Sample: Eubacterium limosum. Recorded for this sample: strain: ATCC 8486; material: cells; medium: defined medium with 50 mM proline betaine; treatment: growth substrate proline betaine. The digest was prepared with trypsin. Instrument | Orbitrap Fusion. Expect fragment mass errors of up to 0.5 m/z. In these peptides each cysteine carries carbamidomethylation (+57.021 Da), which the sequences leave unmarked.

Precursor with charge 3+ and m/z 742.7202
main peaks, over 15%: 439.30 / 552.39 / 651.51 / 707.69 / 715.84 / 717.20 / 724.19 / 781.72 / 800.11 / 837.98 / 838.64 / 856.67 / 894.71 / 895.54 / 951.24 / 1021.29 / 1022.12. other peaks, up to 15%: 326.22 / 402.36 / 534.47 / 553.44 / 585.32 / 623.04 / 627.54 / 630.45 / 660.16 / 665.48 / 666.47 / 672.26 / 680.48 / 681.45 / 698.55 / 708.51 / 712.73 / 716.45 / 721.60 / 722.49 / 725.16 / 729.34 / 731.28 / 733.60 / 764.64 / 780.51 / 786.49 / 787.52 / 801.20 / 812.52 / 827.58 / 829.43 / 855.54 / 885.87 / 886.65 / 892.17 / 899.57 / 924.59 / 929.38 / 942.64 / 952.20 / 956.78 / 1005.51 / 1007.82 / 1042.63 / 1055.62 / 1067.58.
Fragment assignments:
y7: 855.54
y9: 1067.58
y11++: 660.16
y13++: 724.19
y14++: 781.72
y15++: 837.98
y16++: 894.71
y17++: 951.24
y18++: 1007.82
b3: 326.22
b4: 439.30
b5: 552.39
b6: 665.48
y9++ or b5-H2O: 534.47
b5 13C: 553.44
Suggested sequence: DPIILIDGAHNPN[Deamidated]GIEYFVK
Reliability: high, 85%
Alternatives: none in contention
PTMs: deamidation on N13
Monoisotopic mass: 2225.1368 Da
Precursor error: +0.9 ppm
Backbone bonds with an ion: 9 of 19
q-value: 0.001
Measured neutral mass: 2225.139 Da
Residues the ladder does not order: D1-P2, G8-A9, H10-N11, P12-N13, G14-K20